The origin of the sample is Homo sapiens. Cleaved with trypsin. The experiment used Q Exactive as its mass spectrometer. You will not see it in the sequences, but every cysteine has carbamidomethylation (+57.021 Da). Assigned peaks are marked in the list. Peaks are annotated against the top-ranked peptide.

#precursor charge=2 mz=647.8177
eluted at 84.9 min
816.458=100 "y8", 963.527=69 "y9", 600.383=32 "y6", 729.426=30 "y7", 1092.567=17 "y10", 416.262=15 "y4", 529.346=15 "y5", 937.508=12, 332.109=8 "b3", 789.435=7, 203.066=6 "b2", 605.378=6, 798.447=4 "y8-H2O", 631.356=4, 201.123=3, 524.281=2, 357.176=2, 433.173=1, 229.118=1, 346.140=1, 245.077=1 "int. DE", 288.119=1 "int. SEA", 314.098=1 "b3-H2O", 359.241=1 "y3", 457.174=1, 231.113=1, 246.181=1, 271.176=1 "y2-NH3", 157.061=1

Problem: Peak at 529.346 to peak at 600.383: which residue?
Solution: The two peaks differ by 71.037; this matches alanine (A), residue mass 71.037.

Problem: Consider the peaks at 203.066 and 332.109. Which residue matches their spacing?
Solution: The spacing comes out at 129.043. That corresponds to glutamate (E), residue mass 129.043.

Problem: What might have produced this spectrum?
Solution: SDEFSEAIGALR (secure, 99%)

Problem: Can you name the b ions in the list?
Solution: b2 and b3.

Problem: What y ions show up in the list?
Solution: y3, y4, y5, y6, y7, y8, y9 and y10.